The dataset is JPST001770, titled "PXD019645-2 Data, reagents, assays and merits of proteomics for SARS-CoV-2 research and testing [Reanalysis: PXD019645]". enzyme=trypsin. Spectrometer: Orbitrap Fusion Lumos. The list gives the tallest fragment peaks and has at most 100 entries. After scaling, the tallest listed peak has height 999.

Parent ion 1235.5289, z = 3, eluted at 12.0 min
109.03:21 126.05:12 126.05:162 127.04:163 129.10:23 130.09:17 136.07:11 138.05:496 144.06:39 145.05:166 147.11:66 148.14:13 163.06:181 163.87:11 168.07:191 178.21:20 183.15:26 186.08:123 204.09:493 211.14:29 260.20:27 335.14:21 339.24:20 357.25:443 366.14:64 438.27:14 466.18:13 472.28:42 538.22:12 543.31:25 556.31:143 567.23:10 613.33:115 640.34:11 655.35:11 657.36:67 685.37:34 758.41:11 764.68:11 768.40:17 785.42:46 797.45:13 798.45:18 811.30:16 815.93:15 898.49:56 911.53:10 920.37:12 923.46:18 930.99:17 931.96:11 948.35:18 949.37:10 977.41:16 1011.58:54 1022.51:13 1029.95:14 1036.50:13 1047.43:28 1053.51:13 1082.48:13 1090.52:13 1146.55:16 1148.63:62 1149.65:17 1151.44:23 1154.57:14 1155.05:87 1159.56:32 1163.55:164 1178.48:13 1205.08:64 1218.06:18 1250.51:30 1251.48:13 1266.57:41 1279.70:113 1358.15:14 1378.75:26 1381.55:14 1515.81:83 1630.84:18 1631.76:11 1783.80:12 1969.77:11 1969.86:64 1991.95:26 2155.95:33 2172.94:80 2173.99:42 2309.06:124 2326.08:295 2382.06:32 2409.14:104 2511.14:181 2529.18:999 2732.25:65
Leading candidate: YGN[+1378.4757]MTEDHVMHLLQNADPLK, 0.90
PTMs: an N-glycan of composition HexNAc2Hex6 on N3 | Formula: C152H242N30O72S2 | Mass error: +0.3 ppm | Bonds covered: 18 of 19 | Stretches of unproven order: Y1-G2
Annotation:
y_1	147.11
y_2	260.20
y_3	357.25
y_4	472.28
y_5	543.31
y_6	657.36
y_7	785.42
y_8	898.49
y_9	1011.58
y_10	1148.63
y_11	1279.70
y_11²⁺	640.34
y_12	1378.75
y_13	1515.81
y_13²⁺	758.41
y_14	1630.84
y_14²⁺	815.93
y_17	1991.95
y_18²⁺	1053.51
b_3	335.14
b_4	466.18
b_5	567.23
b_7	811.30
b_8	948.35
b_9	1047.43
b_10	1178.48
b_15	1783.80
b_17	1969.86
y_1-H2O	129.10
y_1-NH3	130.09
y_7-NH3	768.40
ox HexNAc fragment	138.05
ox HexNAc fragment	144.06
ox HexNAc-2H2O	168.07
ox HexNAc-H2O	186.08
ox HexNAc	204.09
ox HexHexNAc	366.14
Y0²⁺	1163.55
Y0	2326.08
Y1	2529.18
Y2	2732.25
internal PL-CO	183.15
internal PL	211.14
imm(Y)	136.07